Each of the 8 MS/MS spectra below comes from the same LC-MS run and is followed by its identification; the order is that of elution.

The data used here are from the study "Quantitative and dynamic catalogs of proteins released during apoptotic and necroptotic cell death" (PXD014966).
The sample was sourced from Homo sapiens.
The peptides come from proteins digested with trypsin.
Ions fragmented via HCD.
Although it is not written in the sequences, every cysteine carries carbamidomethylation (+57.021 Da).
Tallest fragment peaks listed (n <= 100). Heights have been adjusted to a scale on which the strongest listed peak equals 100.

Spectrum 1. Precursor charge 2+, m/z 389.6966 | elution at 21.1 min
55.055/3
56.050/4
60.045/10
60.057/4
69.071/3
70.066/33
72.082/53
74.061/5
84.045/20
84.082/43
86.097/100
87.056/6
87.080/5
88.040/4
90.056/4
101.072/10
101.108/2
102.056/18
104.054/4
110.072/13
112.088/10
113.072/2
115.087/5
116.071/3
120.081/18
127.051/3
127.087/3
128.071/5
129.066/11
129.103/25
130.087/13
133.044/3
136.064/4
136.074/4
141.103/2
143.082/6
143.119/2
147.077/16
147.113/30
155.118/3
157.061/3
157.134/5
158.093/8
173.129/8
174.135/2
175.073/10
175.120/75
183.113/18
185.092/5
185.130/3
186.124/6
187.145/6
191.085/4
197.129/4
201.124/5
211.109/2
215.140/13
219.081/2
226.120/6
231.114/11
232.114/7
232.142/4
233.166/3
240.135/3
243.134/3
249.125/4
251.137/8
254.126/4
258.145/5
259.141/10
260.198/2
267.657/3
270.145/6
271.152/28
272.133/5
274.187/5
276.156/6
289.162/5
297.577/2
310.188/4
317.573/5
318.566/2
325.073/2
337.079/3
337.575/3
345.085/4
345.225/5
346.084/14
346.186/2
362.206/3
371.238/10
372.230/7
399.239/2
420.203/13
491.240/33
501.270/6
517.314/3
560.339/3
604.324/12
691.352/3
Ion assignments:
175.120  y_1
289.162  y_2
420.203  y_3
491.240  y_4
604.324  y_5
691.352  y_6
346.186  y_6(2+)
175.073  b_2
158.093  y_1-17
271.152  y_2-18
272.133  y_2-17
157.061  b_2-18
270.145  b_3-18
60.045  a_1
147.077  a_2
86.097  imm(L/I)
87.056  imm(N)
104.054  imm(M)
112.088  imm(R-17)
Potential peptides:
1) SSLAMNR | 0.99
Calculated monoisotopic mass: 777.3803 Da | Error: -2.1 ppm | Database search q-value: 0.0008

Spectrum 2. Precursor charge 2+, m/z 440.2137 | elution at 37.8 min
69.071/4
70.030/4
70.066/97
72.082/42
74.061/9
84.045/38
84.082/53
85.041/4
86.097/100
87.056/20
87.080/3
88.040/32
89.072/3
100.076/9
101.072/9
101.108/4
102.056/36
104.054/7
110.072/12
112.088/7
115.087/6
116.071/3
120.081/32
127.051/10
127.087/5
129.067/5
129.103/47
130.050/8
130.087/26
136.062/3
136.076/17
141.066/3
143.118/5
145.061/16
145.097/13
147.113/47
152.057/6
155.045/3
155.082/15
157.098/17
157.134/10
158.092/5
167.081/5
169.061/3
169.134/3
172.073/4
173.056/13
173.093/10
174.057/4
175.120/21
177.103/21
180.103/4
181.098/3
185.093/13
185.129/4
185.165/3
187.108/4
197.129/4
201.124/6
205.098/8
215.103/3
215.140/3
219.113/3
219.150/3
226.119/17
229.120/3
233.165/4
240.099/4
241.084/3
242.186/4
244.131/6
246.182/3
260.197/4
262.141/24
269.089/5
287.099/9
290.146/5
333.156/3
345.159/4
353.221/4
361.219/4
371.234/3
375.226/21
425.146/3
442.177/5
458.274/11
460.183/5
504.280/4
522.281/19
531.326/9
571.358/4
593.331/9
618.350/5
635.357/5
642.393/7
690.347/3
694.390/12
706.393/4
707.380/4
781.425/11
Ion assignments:
147.113  y_1
262.141  y_2
375.226  y_3
593.331  y_5
707.380  y_6
173.056  b_2
287.099  b_3
129.103  y_1-18
130.087  y_1-17
244.131  y_2-18
504.280  y_4-18
690.347  y_6-17
155.045  b_2-18
269.089  b_3-18
88.040  a_1
145.061  a_2
333.156  int(NAF)
84.082  imm(K-17)
86.097  imm(L/I)
87.056  imm(N)
101.108  imm(K)
120.081  imm(F)
Potential peptides:
1) DGNAFLDK | 0.98
Calculated monoisotopic mass: 878.4134 Da | Error: -0.6 ppm | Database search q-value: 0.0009

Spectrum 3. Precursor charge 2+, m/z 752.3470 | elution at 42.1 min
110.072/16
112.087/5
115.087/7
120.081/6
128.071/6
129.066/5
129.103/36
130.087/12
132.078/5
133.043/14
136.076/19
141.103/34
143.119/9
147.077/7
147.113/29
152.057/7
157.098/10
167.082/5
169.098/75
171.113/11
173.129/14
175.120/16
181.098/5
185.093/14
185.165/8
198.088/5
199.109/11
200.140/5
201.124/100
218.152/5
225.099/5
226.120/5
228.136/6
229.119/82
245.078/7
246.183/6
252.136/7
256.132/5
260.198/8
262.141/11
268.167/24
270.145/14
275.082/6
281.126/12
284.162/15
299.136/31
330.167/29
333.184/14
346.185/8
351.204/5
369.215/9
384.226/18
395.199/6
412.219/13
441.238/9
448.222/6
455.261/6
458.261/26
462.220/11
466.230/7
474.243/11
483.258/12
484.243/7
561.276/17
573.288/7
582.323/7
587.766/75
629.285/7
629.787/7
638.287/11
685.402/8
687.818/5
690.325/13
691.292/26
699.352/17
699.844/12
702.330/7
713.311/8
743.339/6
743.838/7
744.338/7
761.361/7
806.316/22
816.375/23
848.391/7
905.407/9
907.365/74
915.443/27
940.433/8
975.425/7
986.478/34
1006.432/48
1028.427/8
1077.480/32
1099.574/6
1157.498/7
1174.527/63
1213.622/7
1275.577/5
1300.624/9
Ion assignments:
147.113  y_1
262.141  y_2
462.220  y_4
691.292  y_6
806.316  y_7
907.365  y_8
1006.432  y_9
1077.480  y_10
1174.527  y_11
587.766  y_11(2+)
1275.577  y_12
638.287  y_12(2+)
229.119  b_2
330.167  b_3
129.103  y_1-18
130.087  y_1-17
1157.498  y_11-17
629.285  y_12-18(2+)
201.124  a_2
743.339  precursor-18(2+)
743.838  precursor-17(2+)
141.103  int(PA-28)
143.119  int(AV-28)
169.098  int(PA)
171.113  int(AV)
181.098  int(TP-18)
199.109  int(TP)
245.078  int(DE)
252.136  int(TPA-18)
268.167  int(PAV)
270.145  int(TPA)
369.215  int(TPAV)
484.243  int(PAVTD)
629.787  y_12-18(2+) isotope
744.338  precursor-17(2+) isotope
Potential peptides:
1) DLTPAVTDNDEADK | 0.99
Calculated monoisotopic mass: 1502.6736 Da | Error: +3.9 ppm | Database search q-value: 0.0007

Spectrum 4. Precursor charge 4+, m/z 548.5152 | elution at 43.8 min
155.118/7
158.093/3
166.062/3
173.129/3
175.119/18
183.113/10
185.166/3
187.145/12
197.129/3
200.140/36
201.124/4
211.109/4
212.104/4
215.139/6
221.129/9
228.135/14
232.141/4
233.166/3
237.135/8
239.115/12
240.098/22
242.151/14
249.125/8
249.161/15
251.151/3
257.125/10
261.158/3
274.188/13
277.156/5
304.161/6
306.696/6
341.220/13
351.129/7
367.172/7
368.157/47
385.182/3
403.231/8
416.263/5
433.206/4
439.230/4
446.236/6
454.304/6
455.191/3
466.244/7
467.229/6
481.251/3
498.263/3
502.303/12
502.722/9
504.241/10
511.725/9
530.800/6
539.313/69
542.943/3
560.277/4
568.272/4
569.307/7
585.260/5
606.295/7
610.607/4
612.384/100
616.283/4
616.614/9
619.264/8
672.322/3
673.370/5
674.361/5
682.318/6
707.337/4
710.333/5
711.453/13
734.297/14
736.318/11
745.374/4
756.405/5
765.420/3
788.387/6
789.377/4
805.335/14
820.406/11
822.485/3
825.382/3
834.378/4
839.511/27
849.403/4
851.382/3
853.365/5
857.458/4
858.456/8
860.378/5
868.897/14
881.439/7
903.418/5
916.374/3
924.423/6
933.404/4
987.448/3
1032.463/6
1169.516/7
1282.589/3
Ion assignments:
175.119  y_1
274.188  y_2
403.231  y_3
502.303  y_4
788.387  y_7
903.418  y_8
1032.463  y_9
1169.516  y_10
585.260  y_10(2+)
1282.589  y_11
710.333  y_12(2+)
825.382  y_14(2+)
868.897  y_15(2+)
228.135  b_2
158.093  y_1-17
860.378  y_15-17(2+)
924.423  y_16-17(2+)
211.109  b_2-17
200.140  a_2
Potential peptides:
1) NIVQSTEHLHEDNGDVEVR | 0.99
Calculated monoisotopic mass: 2190.0301 Da | Error: +0.7 ppm | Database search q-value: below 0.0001
Probably mixed in: IQVLQQQADDAEER (3+, m/z 548.27): b_2 242.151, y_2 304.161, b_3 341.220, y_3 433.206, b_4 454.304, y_4 504.241, y_6 734.297, y_7 805.335

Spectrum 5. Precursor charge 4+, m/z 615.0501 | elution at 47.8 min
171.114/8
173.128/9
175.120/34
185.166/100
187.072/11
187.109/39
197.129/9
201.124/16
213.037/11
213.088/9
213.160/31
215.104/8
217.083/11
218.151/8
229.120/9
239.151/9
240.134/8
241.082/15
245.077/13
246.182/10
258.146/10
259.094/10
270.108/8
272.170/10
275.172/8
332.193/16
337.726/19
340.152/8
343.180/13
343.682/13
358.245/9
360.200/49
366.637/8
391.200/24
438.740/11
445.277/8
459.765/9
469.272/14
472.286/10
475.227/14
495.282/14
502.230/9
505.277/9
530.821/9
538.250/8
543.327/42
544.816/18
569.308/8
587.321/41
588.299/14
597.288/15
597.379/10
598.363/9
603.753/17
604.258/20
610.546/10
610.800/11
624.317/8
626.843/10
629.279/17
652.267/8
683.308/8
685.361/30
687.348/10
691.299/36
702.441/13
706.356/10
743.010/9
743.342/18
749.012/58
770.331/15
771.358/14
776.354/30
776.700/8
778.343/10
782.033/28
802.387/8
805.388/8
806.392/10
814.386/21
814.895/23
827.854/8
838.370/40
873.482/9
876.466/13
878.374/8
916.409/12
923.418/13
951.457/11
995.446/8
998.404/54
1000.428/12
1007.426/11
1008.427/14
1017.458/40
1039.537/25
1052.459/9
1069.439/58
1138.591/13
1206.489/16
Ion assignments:
175.120  y_1
360.200  y_3
475.227  y_4
691.299  y_6
838.370  y_7
998.404  y_8
1069.439  y_9
1206.489  y_10
603.753  y_10(2+)
770.331  y_13(2+)
827.854  y_14(2+)
878.374  y_15(2+)
749.012  y_19(3+)
782.033  y_20(3+)
213.160  b_2
702.441  b_6
459.765  b_8(2+)
495.282  b_9(2+)
544.816  b_10(2+)
185.166  a_2
610.546  precursor-18(4+)
610.800  precursor-17(4+)
604.258  y_10(2+) isotope
Potential peptides:
1) LVVRPHTDAVYHACFSEDGQR | 0.99
Calculated monoisotopic mass: 2456.1655 Da | Error: +2.3 ppm | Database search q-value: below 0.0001

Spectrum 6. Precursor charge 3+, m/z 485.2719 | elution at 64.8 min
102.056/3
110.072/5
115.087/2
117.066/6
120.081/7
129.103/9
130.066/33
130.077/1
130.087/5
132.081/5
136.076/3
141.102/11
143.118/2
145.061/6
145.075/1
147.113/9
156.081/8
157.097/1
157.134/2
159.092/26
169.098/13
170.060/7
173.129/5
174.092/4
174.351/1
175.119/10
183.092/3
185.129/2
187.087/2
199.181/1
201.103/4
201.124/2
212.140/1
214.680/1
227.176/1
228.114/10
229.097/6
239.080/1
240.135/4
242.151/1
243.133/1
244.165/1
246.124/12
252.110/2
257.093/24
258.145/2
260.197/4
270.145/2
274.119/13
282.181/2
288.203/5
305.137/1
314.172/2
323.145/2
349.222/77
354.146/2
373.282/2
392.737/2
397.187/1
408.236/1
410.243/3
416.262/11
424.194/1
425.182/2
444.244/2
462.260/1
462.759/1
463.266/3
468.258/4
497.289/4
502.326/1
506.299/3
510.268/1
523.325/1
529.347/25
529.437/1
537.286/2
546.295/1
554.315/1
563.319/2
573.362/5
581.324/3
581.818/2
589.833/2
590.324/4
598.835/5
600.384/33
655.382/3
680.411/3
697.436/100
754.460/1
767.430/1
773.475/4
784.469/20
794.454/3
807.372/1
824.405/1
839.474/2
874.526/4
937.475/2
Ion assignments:
147.113  y_1
260.197  y_2
373.282  y_3
502.326  y_4
573.362  y_5
773.475  y_7
874.526  y_8
506.299  y_9(2+)
563.319  y_10(2+)
598.835  y_11(2+)
655.382  y_12(2+)
145.061  b_2
258.145  b_3
129.103  y_1-18
130.087  y_1-17
497.289  y_9-18(2+)
554.315  y_10-18(2+)
589.833  y_11-18(2+)
590.324  y_11-17(2+)
240.135  b_3-18
117.066  a_2
102.056  imm(E)
110.072  imm(H)
Potential peptides:
1) GSLANHTSIAELIK | 0.90
Calculated monoisotopic mass: 1452.7936 Da | Error: +0.2 ppm | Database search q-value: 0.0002

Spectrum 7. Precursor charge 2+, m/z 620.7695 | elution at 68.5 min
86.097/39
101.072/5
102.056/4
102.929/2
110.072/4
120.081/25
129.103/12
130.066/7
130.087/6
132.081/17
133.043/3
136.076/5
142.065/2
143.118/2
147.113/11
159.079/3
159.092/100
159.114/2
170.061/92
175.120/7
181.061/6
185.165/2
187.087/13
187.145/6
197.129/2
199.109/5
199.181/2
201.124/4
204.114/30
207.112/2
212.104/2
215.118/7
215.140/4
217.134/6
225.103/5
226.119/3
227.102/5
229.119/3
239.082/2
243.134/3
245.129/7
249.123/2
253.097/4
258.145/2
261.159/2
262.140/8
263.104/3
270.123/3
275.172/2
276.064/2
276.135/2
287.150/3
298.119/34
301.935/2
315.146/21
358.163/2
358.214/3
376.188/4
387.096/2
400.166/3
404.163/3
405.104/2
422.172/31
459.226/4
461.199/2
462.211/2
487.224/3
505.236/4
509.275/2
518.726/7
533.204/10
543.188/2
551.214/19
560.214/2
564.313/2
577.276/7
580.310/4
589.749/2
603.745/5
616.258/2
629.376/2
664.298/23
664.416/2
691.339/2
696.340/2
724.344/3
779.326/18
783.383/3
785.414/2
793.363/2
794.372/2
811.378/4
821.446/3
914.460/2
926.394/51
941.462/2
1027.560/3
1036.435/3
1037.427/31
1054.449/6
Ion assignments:
147.113  y_1
262.140  y_2
422.172  y_3
551.214  y_4
664.298  y_5
779.326  y_6
926.394  y_7
1054.449  y_8
315.146  b_2
462.211  b_3
129.103  y_1-18
130.087  y_1-17
404.163  y_3-18
533.204  y_4-18
1036.435  y_8-18
1037.427  y_8-17
518.726  y_8-18(2+)
298.119  b_2-17
560.214  b_4-17
287.150  a_2
201.124  int(DI-28)
215.140  int(IE-28)
229.119  int(DI)
243.134  int(IE)
263.104  int(FD)
276.064  int(CD)
276.135  int(QF)
358.163  int(DIE)
376.188  int(FDI)
86.097  imm(L/I)
101.072  imm(Q)
102.056  imm(E)
120.081  imm(F)
133.043  imm(C(cam))
159.092  imm(W)
Potential peptides:
1) WQFDIECDK | 0.99
Calculated monoisotopic mass: 1239.5230 Da | Error: +1.1 ppm | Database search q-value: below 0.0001
Probably mixed in: RFGSEFSPELQASFQK (3+, m/z 619.98): y_2 275.172, y_4 509.275, b_5 577.276, y_5 580.310, b_6 724.344, b_7 811.378

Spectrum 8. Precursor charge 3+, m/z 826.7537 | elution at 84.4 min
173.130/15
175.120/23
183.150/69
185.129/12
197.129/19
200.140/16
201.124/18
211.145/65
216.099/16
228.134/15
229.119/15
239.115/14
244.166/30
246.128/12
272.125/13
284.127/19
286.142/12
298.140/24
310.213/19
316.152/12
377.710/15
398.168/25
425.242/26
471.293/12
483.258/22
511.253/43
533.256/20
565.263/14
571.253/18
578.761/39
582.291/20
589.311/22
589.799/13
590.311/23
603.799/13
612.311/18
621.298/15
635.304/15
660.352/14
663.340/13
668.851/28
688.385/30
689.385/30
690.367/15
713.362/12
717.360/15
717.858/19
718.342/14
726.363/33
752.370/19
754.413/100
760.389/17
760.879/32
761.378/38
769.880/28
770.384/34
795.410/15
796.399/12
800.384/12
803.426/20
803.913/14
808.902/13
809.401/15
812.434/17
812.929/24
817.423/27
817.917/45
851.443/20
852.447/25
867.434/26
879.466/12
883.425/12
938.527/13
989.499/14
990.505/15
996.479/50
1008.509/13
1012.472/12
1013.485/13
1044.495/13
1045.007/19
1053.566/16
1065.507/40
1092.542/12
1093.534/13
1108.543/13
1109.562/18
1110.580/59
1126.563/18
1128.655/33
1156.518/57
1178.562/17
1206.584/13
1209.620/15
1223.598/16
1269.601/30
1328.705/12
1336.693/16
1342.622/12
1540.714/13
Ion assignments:
244.166  y_2
471.293  y_4
754.413  y_7
377.710  y_7(2+)
938.527  y_9
1053.566  y_10
1110.580  y_11
185.129  b_2
796.399  b_7
867.434  b_8
996.479  b_9
1156.518  b_10
578.761  b_10(2+)
1269.601  b_11
635.304  b_11(2+)
1540.714  b_14
272.125  int(VGD)
284.127  int(PAD)
286.142  int(GDI)
398.168  int(PADN)
511.253  int(PADNI)
Potential peptides:
1) LALVHDM(ox)AECIVGDIAPADNIPK | 0.99
Calculated monoisotopic mass: 2477.2294 Da | Error: +4.0 ppm | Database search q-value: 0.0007